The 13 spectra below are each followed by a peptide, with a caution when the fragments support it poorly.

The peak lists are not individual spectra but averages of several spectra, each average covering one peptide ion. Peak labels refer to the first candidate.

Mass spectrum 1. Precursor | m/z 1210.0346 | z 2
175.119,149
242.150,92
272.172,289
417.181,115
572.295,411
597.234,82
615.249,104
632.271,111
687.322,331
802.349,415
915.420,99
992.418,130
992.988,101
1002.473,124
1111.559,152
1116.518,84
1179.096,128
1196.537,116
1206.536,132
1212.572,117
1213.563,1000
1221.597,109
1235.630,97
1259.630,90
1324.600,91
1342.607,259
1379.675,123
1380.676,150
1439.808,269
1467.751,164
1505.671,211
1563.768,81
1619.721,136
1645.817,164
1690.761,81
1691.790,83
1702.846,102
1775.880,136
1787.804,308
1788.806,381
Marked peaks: y1 175.119 | y2 272.172 | b4 417.181 | y4 572.295 | b6-NH3 615.249 | b6 632.271 | y5 687.322 | y6 802.349 | y8 1002.473 | y9 1116.518 | y10-NH3 1196.537 | y10 1213.563 | y11-H2O 1324.600 | y11 1342.607 | y12 1505.671 | y13 1619.721 | y14 1690.761 | y14+i 1691.790 | y15 1787.804 | y15+i 1788.806
Rank 1: MGIDTNPANYEPNSIN(+0.98)DNWPR
Confidence in the match: confident
Formula: C103H151N29O37S | Species: Escherichia coli

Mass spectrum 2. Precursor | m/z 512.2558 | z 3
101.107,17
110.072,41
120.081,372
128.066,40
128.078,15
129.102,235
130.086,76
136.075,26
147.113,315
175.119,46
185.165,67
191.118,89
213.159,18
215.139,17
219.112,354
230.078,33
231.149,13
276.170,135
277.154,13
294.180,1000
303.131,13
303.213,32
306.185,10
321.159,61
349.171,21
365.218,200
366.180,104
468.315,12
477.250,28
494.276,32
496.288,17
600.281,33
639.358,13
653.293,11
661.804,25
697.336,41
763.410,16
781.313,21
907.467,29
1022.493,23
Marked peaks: imm. K 101.107 | y1 175.119 | a2 185.165 | b2 213.159 | y2 303.213 | y12-NH3²⁺ 653.293 | y12²⁺ 661.804 | y6 763.410 | y8 907.467 | y9 1022.493
Rank 1: LVDNADGSTMLDKR
Confidence in the match: fairly confident
Formula: C62H107N19O24S | Species: Escherichia coli

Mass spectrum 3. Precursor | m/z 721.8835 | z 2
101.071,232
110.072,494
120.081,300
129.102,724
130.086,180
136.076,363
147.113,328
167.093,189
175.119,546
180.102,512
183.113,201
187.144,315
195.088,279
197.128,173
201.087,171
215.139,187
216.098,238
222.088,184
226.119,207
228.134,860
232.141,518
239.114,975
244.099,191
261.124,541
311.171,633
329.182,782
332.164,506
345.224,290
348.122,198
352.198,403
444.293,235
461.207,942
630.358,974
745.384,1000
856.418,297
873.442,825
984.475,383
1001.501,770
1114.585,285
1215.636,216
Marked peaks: imm. Q 101.071 | y1 175.119 | internal TL-CO 187.144 | internal TL-H2O 197.128 | internal TL 215.139 | internal NT 216.098 | b2 228.134 | y2 232.141 | b3-H2O 311.171 | b3 329.182 | y3 345.224 | y4 444.293 | y6 630.358 | y7 745.384 | y8-NH3 856.418 | y8 873.442 | y9-NH3 984.475 | y9 1001.501 | y10 1114.585 | y11 1215.636
Rank 1: LNTLQQN(+0.98)GEVIGR
Confidence in the match: confident
Formula: C60H103N19O22 | Species: Escherichia coli

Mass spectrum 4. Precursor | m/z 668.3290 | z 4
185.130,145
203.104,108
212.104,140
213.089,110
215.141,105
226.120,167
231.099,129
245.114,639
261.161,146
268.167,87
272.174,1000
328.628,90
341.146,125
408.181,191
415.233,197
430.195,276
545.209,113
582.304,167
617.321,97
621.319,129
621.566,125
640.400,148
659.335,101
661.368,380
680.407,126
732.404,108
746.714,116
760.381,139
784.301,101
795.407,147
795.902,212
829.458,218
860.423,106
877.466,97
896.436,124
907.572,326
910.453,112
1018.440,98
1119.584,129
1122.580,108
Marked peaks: y8²⁺ 415.233 | y23⁴⁺ 621.319 | y23⁴⁺+i 621.566 | y6 661.368 | y7 732.404 | y8 829.458
Rank 1: MGPNN(+0.98)GSEVWLKLEGNNPAGSVKDR
Confidence in the match: doubtful
Runners-up: MGPDNGSEVWLKLEGNNPAGSVKDR [doubtful]

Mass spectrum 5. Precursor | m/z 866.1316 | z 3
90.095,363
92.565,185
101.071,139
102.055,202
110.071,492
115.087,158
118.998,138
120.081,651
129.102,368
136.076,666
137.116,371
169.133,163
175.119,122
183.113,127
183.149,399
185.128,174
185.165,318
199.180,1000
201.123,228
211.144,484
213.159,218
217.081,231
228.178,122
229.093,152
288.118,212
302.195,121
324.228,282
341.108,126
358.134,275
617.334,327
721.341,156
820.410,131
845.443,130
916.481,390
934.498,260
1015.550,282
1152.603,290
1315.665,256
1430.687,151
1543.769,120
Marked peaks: imm. E 102.055 | imm. H 110.071 | y1-H2O 129.102 | imm. Y 136.076 | a2 199.180 | internal SEA 288.118 | internal PLI 324.228 | y5 617.334 | y14-NH3²⁺ 820.410 | y7 845.443 | y8 916.481 | y9 1015.550 | y10 1152.603 | y11 1315.665 | y12 1430.687 | y13 1543.769
Rank 1: LLLSEACPLILDYHVALDNAREK
Confidence in the match: fairly confident
Formula: C116H190N30O35S | Species: Escherichia coli

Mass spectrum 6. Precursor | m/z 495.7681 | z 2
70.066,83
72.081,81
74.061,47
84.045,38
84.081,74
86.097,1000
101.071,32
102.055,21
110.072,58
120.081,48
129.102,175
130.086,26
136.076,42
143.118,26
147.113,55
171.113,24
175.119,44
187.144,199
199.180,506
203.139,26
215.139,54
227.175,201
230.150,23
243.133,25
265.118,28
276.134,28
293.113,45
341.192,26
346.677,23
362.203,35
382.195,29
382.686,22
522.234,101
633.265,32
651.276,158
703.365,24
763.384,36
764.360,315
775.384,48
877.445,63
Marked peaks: imm. T 74.061 | imm. E-H2O 84.045 | imm. K-NH3 84.081 | imm. L/I 86.097 | imm. E 102.055 | y1-H2O 129.102 | y1-NH3 130.086 | y1 147.113 | a2 199.180 | internal IE-CO 215.139 | b2 227.175 | y2-H2O 230.150 | internal IE 243.133 | y3 362.203 | y6²⁺ 382.686 | y4 522.234 | y5-H2O 633.265 | y5 651.276 | y6 764.360 | y7 877.445
Rank 1: LLIEC(+57.02)NTK
Confidence in the match: confident
Formula: C42H75N11O14S

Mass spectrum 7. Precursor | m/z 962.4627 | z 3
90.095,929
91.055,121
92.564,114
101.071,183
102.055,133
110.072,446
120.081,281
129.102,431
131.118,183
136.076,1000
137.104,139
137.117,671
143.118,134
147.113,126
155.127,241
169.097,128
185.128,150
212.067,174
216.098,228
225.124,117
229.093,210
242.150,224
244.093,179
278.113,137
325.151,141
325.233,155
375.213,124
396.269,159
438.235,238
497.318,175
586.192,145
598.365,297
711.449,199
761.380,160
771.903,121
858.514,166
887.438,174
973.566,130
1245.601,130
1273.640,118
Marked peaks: imm. Q 101.071 | imm. E 102.055 | y1-H2O 129.102 | y1 147.113 | b2-NH3 225.124 | b2 242.150 | y7 761.380 | y12 1245.601
Rank 1: LQQEC(+57.02)N(+0.98)AVVWDPAKGAENISQAEQAK
Confidence in the match: tentative
Runners-up: LQQEC(+57.02)NAVVWDPAKGAEN(+0.98)ISQAEQAK [doubtful]
Localization is not certain.

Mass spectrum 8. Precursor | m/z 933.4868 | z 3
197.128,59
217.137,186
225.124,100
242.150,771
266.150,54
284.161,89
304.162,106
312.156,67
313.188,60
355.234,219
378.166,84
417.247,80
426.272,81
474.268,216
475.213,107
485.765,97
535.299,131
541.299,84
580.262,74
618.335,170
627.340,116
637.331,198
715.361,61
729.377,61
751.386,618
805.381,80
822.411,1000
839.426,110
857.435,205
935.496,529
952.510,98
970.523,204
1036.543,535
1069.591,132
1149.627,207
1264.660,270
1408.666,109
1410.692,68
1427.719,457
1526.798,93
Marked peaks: b2-NH3 225.124 | b2 242.150 | y2 304.162 | internal QLA 313.188 | b3 355.234 | internal VYD 378.166 | y3 417.247 | b4 426.272 | y4 474.268 | b5 541.299 | y5 637.331 | y7-H2O 805.381 | b9-H2O 839.426 | b9 857.435 | b10-H2O 952.510 | b10 970.523 | b11 1069.591 | y12-H2O 1410.692
Rank 1: LQLADGSTALVTTVYDLTLAN(+0.98)YGLER
Confidence in the match: tentative
Runners-up: LQ(+0.98)LADGSTALVTTVYDLTLANYGLER [tentative]
Localization is not certain.
Species: Escherichia coli

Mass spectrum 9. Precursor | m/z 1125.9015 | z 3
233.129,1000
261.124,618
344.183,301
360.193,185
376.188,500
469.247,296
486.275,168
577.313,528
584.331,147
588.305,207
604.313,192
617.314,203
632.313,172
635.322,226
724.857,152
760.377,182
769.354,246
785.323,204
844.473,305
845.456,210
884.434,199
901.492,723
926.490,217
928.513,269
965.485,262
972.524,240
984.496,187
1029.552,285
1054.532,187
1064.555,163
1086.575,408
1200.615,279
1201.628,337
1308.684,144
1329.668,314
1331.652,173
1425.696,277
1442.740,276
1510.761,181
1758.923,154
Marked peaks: y5 577.313 | b6-H2O 617.314 | b6 635.322 | y8 844.473 | y9 901.492 | y10 972.524 | y11 1029.552 | y12 1086.575 | y13 1200.615 | y13+i 1201.628 | y14 1329.668 | y15 1442.740
Rank 1: LMTAFAPYN(+0.98)NPQVAVAMILENGGAGPAVGTLMR
Confidence in the match: tentative
Runners-up: LMTAFAPYNN(+0.98)PQVAVAMILENGGAGPAVGTLMR [tentative]
Localization is not certain.
Species: Escherichia coli

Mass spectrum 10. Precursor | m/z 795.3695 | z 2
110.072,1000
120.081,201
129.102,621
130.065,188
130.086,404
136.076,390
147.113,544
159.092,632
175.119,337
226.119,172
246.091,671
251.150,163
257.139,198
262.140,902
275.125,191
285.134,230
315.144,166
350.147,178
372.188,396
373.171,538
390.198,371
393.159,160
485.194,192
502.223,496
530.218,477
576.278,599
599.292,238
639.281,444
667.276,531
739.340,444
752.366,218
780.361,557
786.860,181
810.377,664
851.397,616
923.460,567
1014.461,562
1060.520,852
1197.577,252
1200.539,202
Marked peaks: imm. H 110.072 | imm. F 120.081 | y1-H2O 129.102 | y1-NH3 130.086 | imm. Y 136.076 | y1 147.113 | imm. W 159.092 | b2 246.091 | internal HL 251.150 | internal FH-CO 257.139 | y2 262.140 | internal HH 275.125 | internal FH 285.134 | internal WQ 315.144 | internal YW 350.147 | y3-H2O 372.188 | y3-NH3 373.171 | y3 390.198 | b3 393.159 | a4 502.223 | b4 530.218 | y4 576.278 | y9²⁺ 599.292 | a5 639.281 | b5 667.276 | y5 739.340 | a6 752.366 | b6 780.361 | parent-NH3²⁺ 786.860 | y6 810.377 | b7 851.397 | y7 923.460 | b8 1014.461 | y8 1060.520 | y9 1197.577 | b9 1200.539
Rank 1: MNFHHLAYWQDK
Confidence in the match: confident
Formula: C74H100N20O18S | Species: Escherichia coli

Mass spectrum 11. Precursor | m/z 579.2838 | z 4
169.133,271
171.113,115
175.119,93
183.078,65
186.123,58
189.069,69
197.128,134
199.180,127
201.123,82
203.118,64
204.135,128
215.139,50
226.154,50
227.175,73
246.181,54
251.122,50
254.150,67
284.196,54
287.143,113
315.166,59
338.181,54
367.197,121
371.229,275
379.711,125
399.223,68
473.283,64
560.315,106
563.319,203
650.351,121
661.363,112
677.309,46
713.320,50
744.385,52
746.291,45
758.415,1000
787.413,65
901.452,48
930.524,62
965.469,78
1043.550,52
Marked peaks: y2-H2O 186.123 | b2 189.069 | y2 204.135 | y3 367.197 | y5 563.319 | y6 650.351 | y7 787.413 | y8 901.452 | y17²⁺ 965.469
Rank 1: MGPVTEDERN(+0.98)GLINHSPVYGK
Confidence in the match: fairly confident
Formula: C99H156N28O34S | Species: Escherichia coli

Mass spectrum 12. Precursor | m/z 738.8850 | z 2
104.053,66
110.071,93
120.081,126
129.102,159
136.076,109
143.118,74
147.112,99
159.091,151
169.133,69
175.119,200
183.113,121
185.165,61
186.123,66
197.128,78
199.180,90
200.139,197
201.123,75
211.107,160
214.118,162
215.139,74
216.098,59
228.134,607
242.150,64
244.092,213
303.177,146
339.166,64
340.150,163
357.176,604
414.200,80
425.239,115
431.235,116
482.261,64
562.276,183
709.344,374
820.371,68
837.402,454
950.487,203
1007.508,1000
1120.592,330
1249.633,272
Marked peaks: imm. M 104.053 | imm. F 120.081 | y1 175.119 | a2 200.139 | b2-NH3 211.107 | internal NE-CO 216.098 | b2 228.134 | internal LQ 242.150 | internal NE 244.092 | y3 303.177 | b3-H2O 339.166 | b3-NH3 340.150 | b3 357.176 | internal NELG 414.200 | y4 431.235 | y5 562.276 | y6 709.344 | y7-NH3 820.371 | y7 837.402 | y8 950.487 | y9 1007.508 | y10 1120.592 | y11 1249.633
Rank 1: LNELGLQFMQGAR
Confidence in the match: confident
Formula: C64H105N19O19S | Species: Escherichia coli

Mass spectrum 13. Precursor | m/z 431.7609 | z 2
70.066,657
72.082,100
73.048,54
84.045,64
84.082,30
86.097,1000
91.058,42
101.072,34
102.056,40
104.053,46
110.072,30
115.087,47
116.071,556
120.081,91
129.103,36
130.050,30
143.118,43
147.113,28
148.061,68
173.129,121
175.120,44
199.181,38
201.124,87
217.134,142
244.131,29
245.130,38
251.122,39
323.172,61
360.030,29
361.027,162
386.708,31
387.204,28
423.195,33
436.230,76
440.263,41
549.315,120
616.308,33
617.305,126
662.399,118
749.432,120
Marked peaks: imm. L/I 86.097 | imm. F 120.081 | a2 173.129 | y1 175.120 | b2 201.124 | y3 436.230 | y4 549.315 | y5 662.399 | y6 749.432
Rank 1: LSLLNFR
Confidence in the match: confident
Formula: C40H67N11O10

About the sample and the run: Origin (species): Escherichia coli. MS/MS fragmentation: HCD.